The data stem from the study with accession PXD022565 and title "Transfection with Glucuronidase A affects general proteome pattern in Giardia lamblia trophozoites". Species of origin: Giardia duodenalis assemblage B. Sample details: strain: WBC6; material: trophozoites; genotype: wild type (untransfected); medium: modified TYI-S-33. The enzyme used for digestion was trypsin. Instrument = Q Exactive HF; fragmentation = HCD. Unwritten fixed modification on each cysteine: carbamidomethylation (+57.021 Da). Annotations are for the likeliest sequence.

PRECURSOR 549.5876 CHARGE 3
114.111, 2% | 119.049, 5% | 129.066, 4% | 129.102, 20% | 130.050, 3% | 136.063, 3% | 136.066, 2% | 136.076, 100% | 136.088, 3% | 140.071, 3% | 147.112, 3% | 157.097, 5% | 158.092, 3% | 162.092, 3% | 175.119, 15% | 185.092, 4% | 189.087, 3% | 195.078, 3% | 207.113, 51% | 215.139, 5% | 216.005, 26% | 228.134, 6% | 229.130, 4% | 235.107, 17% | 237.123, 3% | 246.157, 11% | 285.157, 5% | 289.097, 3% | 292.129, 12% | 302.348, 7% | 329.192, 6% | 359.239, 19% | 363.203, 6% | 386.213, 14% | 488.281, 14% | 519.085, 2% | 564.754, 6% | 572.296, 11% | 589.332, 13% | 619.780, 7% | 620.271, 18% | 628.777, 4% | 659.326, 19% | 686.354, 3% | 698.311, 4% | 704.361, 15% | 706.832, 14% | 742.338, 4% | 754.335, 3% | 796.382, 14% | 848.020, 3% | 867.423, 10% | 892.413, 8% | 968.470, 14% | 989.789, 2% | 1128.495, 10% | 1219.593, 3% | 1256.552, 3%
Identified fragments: {"y(1) +R": 175.119, "y(3) +PG": 329.192, "y(4) +G": 386.213, "y(5) +W": 572.296, "y(6) +S": 659.326, "y(7) +H": 796.382, "y(8) +A": 867.423, "y(9) +T": 968.470, "y(10) +C": 1128.495, "y(10)++": 564.754, "y(11) +Q": 1256.552, "y(11)++": 628.777, "y(13)++ +GV": 706.832, "y(14)++ +A": 742.338, "b(2) +YA": 235.107, "b(3) +G": 292.129, "y(1)-NH3": 158.092, "y(11)-H2O++": 619.780, "y(11)-NH3++": 620.271, "y(13)-NH3++": 698.311, "a(2)": 207.113, "int AG": 129.066, "int GV-CO": 129.102, "int GV": 157.097, "int VQ": 228.134, "int GVQ": 285.157, "int QC": 289.097, "immonium Y": 136.076}
Sequences that fit: {"YAGVQCTAHSWGPGR": "very strong"}
Chemical formula: C71H103N23O21S; Calculated monoisotopic mass: 1645.7420 Da; Precursor error: -0.6 ppm; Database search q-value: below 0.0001; Measured neutral mass: 1645.741 Da
Further peaks fit a co-eluting peptide: QTNSEKDKEIQGMDTELAR (4+, m/z 549.02): y(2) 246.157, y(3) 359.239, y(4) 488.281, y(5) 589.332, y(8) 892.413